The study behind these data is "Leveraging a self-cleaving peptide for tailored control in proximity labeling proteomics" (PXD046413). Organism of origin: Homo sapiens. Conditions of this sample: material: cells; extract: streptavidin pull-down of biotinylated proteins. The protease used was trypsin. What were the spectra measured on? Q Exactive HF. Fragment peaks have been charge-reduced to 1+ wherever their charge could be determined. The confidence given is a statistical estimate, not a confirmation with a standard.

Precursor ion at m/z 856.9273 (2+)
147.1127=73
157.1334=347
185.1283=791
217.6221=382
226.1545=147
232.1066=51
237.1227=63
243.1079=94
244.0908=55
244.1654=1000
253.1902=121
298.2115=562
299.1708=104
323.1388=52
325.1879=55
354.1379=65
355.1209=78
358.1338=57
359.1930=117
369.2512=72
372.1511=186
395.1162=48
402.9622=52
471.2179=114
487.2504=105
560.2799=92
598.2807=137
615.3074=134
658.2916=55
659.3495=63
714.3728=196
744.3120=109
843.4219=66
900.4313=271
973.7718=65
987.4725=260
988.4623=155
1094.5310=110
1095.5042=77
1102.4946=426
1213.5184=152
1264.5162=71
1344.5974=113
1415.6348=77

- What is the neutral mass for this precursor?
  1711.840 Da, found by subtracting 1.00728 from the m/z and multiplying the difference by 2.

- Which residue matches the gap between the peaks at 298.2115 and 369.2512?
  The gap equals 71.0397 and corresponds to alanine (A), which has a residue mass of 71.0371.

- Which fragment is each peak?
  147.1127: y1, 244.1654: y2, 359.1930: y3, 487.2504: y4, 615.3074: y5, 714.3728: y6, 843.4219: y7, 900.4313: y8, 987.4725: y9, 1102.4946: y10, 1344.5974: y12, 1415.6348: y13, 185.1283: b2, 298.2115: b3, 369.2512: b4, 226.1545: y2-H2O, 598.2807: y5-NH3, 1213.5184: y11-NH3, 157.1334: a2, 243.1079: int. NQ, 244.0908: int. QD, 299.1708: int. LAN, 358.1338: int. NQD, 372.1511: int. QQD, 471.2179: int. VQQD

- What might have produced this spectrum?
    ALLANQDSGEVQQDPK | 0.99

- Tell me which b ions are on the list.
  b2, b3 and b4.

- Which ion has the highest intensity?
  The peak at m/z 244.1654 comes from y2, that is, the last 2 residues (PK), charge 1+.

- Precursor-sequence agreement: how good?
  By calculation the m/z is 856.9261, which means an error of +1.4 ppm.

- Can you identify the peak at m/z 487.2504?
  The peak at m/z 487.2504 is y4: the last 4 residues (QDPK), charge 1+.